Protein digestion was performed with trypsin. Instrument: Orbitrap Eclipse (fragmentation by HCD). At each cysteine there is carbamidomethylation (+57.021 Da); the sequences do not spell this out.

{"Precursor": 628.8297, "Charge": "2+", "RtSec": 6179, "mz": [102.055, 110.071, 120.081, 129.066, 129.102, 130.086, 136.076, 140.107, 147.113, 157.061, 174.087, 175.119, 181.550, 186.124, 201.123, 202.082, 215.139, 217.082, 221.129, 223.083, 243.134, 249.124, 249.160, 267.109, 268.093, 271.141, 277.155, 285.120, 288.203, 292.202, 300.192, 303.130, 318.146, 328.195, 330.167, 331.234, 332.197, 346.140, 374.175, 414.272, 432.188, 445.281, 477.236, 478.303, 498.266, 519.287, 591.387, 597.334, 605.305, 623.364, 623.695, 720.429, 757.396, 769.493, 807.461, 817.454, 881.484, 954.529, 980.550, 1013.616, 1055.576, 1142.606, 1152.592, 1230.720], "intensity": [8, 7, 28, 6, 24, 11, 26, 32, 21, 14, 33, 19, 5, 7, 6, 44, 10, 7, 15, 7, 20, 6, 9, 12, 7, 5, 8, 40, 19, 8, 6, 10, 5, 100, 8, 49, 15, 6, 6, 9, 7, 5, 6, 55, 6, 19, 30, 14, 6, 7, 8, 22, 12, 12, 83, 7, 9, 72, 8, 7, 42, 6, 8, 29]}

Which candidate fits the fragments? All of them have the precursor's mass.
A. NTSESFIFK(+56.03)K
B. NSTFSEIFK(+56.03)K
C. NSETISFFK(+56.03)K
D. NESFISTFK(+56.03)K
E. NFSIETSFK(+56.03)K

Option: B; peptide: NSTFSEIFK(+56.03)K.

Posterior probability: 0.90
Peak annotations: 807.461 (y6); 954.529 (y7); 478.303 (y3); 331.234 (y2); 202.082 (b2); 1055.576 (y8); 285.120 (b3-H2O); 174.087 (a2); 591.387 (y4); 120.081 (immonium F); 129.102 (y1-H2O); 720.429 (y5); 147.113 (y1); 243.134 (int. EI); 519.287 (y8-H2O++); 221.129 (int. TF-CO); 332.197 (int. FK(+56.03)); 130.086 (y1-NH3); 215.139 (int. EI-CO); 303.130 (b3); 102.055 (immonium E); 330.167 (int. SEI); 217.082 (int. SE); 432.188 (b4-H2O); 249.124 (int. TF); 477.236 (int. FSEI); 1142.606 (y9); 445.281 (int. IFK(+56.03))